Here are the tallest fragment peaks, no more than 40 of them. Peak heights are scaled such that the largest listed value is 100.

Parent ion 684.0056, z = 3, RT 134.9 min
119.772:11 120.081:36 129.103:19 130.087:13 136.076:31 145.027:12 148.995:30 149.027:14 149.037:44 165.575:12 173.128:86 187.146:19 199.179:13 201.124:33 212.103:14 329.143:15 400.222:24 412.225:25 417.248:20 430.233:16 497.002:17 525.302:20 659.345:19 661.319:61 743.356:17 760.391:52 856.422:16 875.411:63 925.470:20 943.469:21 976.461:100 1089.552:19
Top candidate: SIQTIC(+58.01)SGLLTDVEDQAAK
P(correct): 90%
From protein: Lysine-specific demethylase RSBN1L (RSBN1L, Q6PCB5); Residues: 275-293; Measured neutral mass: 2048.995 Da; Residues whose order the peaks leave open: S1-I2, Q3-T4, I5-L9, E14-D15, Q16-K19
Marked peaks:
| m/z | ion |
|---|---|
| 129.103 | y1-H2O+ |
| 130.087 | y1-NH3+ |
| 173.128 | a2+ |
| 201.124 | b2+ |
| 400.222 | y4-NH3+ |
| 412.225 | b4-H2O+ |
| 417.248 | y4+ |
| 430.233 | b4+ |
| 525.302 | b5-H2O+ |
| 661.319 | y6+ |
| 743.356 | y7-NH3+ |
| 760.391 | y7+ |
| 875.411 | y8+ |
| 925.470 | y17++ |
| 943.469 | b9-H2O+ |
| 976.461 | y9+ |
| 1089.552 | y10+ |

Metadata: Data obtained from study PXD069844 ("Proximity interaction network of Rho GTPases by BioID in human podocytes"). Organism of origin: Homo sapiens. Experimental condition: material: immortalized podocytes, streptavidin pulldown. Enzyme used for proteolysis: trypsin. The spectra were recorded on Orbitrap Fusion.